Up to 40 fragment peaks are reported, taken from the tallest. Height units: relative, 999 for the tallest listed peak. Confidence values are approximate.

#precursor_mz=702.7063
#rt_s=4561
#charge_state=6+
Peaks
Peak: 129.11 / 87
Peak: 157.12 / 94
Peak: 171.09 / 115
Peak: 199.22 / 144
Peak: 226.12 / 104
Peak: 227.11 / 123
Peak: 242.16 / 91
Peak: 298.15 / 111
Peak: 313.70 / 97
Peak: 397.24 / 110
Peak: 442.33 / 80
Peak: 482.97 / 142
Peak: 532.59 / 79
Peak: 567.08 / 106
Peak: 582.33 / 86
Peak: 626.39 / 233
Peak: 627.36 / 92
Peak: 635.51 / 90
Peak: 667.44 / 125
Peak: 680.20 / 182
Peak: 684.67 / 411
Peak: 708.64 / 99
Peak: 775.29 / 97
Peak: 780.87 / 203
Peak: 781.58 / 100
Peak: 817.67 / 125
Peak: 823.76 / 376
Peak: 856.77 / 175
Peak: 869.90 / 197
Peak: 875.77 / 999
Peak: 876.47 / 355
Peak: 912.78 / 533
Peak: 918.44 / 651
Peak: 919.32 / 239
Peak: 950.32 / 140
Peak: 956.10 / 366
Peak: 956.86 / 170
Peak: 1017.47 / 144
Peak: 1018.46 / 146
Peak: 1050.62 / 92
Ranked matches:
- ISKLPQPEAVVALLQGVQTDREGPTAGWHNGPHTPWAPR: 0.90
Chemical formula: C189H292N56O54
Theoretical neutral mass: 4210.1824 Da
Error: +2.8 ppm
Cleavages seen: 15 of 38
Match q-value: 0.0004
Observed mass: 4210.194 Da
Order not shown by the fragments: I1-L4, P5-Q6, P7-A9, A12-L13, T19-W28, G31-T34, P35-R39
Ions assigned: y1-H2O 157.12 | y5(2+) 313.70 | b4 442.33 | b9(2+) 482.97 | b10(2+) 532.59 | y10(2+) 567.08 | y5 626.39 | y5+i 627.36 | y11(2+) 635.51 | b6 667.44 | y21(3+) 780.87 | y22(3+) 823.76 | y23(3+) 856.77 | y24(3+) 875.77 | b8-NH3 876.47 | y25(3+) 918.44 | y26(3+) 956.10 | y28(3+) 1017.47 | y9 1018.46

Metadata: organism=Mus musculus. Sample conditions: strain: TX1072 female embryonic stem cell line or derived clone; material: embryonic stem cell nuclear extract; extract: anti-FLAG immunoprecipitation, on-bead digest. Digestion: trypsin. Note that the data were acquired on Orbitrap Fusion with HCD fragmentation. MS2 resolution: low (0.5 m/z tolerance).